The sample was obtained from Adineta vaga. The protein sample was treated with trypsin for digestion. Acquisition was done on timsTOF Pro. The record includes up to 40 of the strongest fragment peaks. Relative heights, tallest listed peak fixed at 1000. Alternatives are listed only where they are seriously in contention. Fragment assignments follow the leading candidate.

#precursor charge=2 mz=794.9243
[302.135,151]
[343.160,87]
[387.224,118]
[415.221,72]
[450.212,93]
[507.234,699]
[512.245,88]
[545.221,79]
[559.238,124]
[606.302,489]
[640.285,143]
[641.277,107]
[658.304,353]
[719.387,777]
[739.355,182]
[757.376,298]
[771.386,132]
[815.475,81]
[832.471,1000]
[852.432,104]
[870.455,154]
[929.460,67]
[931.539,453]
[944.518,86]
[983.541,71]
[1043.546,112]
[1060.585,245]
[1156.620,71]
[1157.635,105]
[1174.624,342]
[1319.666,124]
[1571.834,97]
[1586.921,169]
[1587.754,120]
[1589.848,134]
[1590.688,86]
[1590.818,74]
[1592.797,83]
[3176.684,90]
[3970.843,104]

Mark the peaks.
[(302.135, "b(3)"), (343.160, "DIN internal"), (387.224, "a(4)"), (415.221, "b(4)"), (450.212, "y(4)"), (507.234, "y(5)"), (606.302, "y(6)"), (641.277, "b(6)-NH3"), (658.304, "b(6)"), (719.387, "y(7)"), (739.355, "b(7)-H2O"), (757.376, "b(7)"), (832.471, "y(8)"), (870.455, "b(8)"), (931.539, "y(9)"), (983.541, "b(9)"), (1043.546, "y(10)-NH3"), (1060.585, "y(10)"), (1156.620, "y(11)-H2O"), (1174.624, "y(11)")]

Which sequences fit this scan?
1) VSDINEVILVGGMSR: 0.99